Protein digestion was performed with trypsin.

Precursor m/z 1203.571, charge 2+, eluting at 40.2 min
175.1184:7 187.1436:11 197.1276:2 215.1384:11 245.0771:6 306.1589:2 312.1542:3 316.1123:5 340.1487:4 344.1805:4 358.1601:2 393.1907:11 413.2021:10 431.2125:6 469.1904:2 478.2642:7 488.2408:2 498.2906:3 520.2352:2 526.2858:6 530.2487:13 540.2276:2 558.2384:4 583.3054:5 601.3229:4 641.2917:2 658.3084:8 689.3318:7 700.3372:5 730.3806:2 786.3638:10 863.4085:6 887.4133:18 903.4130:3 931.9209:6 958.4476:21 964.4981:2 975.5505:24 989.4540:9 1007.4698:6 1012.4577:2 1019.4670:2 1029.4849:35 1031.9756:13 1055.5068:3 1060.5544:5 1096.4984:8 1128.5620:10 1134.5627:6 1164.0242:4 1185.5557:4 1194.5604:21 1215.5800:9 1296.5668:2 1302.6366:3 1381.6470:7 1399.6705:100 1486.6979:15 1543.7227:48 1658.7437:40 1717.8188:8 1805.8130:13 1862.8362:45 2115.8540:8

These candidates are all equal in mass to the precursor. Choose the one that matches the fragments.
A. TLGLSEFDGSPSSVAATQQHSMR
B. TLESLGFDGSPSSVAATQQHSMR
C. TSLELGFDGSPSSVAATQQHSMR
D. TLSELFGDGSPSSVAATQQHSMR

Select B (TLESLGFDGSPSSVAATQQHSMR).

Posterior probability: 0.99
Peak assignments:
mz,ion
1399.6705,y13
1543.7227,y15
1862.8362,y18
1658.7437,y16
1029.4849,y9
1194.5604,parent-H2O²⁺
958.4476,y8
887.4133,y7
1486.6979,y14
530.2487,y4
1805.8130,y17
1031.9756,y20²⁺
187.1436,a2
215.1384,b2
393.1907,y3
786.3638,y6
1128.5620,y10
413.2021,b4-H2O
1215.5800,y11
989.4540,b10-H2O
658.3084,y5
1096.4984,y21²⁺
1381.6470,y13-H2O
175.1184,y1
526.2858,b5-H2O
431.2125,b4
863.4085,b8
1007.4698,b10
931.9209,y18²⁺
583.3054,b6-H2O
700.3372,y13²⁺
344.1805,b3
601.3229,b6
903.4130,y17²⁺
730.3806,b7-H2O
306.1589,y2
1012.4577,y9-NH3
197.1276,b2-H2O